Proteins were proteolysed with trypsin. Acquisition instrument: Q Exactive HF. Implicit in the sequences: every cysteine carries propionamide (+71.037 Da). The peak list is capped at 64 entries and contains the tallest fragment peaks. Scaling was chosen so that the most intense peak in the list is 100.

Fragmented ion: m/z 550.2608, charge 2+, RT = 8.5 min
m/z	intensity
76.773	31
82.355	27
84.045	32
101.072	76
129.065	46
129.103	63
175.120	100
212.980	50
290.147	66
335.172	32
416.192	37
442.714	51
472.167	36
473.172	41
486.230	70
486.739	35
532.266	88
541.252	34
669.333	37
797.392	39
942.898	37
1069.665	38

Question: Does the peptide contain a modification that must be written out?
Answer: No, there is none to report.

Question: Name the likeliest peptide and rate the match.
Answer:
#1 GASSQHLEDR: confident

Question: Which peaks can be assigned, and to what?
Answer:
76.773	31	?
82.355	27	?
84.045	32	imm(E-H2O)
101.072	76	a2
129.065	46	b2
129.103	63	?
175.120	100	y1
212.980	50	?
290.147	66	y2
335.172	32	y5^2+
416.192	37	?
442.714	51	y7^2+
472.167	36	?
473.172	41	?
486.230	70	y8^2+
486.739	35	?
532.266	88	y4
541.252	34	p-H2O^2+
669.333	37	y5
797.392	39	y6
942.898	37	?
1069.665	38	?

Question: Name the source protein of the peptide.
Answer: NADH:ubiquinone oxidoreductase subunit V3 (NDUFV3, A0A3Q1N7L1), residues 270 to 279.

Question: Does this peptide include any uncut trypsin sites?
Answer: No site was missed.